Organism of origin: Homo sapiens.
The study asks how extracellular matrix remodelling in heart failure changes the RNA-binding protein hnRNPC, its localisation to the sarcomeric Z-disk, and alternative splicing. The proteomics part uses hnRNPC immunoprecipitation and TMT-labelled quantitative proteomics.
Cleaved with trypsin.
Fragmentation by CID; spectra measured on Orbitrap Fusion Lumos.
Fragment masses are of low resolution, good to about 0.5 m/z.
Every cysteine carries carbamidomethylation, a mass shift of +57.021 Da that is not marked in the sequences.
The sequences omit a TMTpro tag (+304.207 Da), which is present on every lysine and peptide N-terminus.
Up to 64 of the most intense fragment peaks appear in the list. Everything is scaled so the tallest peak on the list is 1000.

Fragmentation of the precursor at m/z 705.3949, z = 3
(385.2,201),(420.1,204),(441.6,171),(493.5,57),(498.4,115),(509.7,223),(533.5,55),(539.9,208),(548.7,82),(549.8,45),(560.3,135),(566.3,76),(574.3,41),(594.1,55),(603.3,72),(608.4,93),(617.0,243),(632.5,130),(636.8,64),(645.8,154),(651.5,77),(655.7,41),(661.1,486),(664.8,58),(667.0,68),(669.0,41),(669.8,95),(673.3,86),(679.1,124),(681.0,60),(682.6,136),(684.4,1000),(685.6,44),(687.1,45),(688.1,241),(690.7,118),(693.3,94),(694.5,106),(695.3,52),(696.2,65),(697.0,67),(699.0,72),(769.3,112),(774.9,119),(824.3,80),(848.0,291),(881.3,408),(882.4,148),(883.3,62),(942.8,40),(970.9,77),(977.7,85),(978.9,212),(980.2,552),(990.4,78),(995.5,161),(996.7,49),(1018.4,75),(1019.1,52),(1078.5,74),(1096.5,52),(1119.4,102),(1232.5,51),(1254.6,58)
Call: N[Deamidated]LVHIITHGEEKD (secure, 99%)
Modified residues: deamidation on N1; Molecular formula: C81[13C]14H154N20[15N]4O29; Calculated mass: 2113.1665 Da; Precursor mass error: -1.7 ppm; Explained intensity: 47%; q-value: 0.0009; Taxon: Homo sapiens; Measured neutral mass: 2113.163 Da
Ion assignments: b4++ at 385.2, b1 at 420.1, b5++ or y5++ at 441.6, b6++ at 498.4, y6++ at 509.7, b7-H2O++ at 539.9, b7++ at 548.7, y7++ at 560.3, y2 at 566.3, b8-H2O++ or y8-NH3++ at 608.4, y8++ at 617.0, b9-H2O++ at 636.8, b9++ at 645.8, b12+++ at 661.1, y9++ at 673.3, b4 at 769.3, b11++ at 774.9, y4 at 824.3, y12++ at 848.0, y5 at 881.3, b6 at 995.5, b6 13C at 996.7, y6 at 1018.4, b7 at 1096.5, y7 at 1119.4, y8 at 1232.5